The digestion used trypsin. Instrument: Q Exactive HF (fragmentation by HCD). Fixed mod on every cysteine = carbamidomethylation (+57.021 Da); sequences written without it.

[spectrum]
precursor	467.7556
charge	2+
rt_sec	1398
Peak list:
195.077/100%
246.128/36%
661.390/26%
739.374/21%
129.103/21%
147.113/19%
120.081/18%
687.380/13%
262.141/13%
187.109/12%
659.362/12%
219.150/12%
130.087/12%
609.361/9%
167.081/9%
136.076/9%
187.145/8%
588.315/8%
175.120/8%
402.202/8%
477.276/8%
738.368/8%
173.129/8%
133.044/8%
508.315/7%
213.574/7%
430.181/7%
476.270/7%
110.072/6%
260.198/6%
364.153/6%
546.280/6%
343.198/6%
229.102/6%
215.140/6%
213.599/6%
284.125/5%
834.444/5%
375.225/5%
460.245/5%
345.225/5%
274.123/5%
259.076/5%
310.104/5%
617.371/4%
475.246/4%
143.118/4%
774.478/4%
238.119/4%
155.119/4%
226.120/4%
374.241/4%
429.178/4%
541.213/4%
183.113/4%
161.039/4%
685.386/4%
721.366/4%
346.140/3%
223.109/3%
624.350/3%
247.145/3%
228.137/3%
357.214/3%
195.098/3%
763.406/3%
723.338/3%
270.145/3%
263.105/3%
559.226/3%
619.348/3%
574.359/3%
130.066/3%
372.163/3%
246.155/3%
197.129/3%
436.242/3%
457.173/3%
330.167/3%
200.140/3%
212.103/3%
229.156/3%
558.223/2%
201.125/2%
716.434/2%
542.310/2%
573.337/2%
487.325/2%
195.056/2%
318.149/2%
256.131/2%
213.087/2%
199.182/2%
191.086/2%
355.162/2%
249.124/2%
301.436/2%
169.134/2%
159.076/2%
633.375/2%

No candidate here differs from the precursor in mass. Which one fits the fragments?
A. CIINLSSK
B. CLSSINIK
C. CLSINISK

Result: B, CLSSINIK.

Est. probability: 99%
Explained peaks: 129.10 = y1-H2O, 130.09 = y1-NH3, 133.04 = a1, 147.11 = y1, 246.13 = a2, 260.20 = y2, 274.12 = b2, 357.21 = y3-NH3, 374.24 = y3, 430.18 = b4-H2O, 487.33 = y4, 574.36 = y5, 661.39 = y6, 774.48 = y7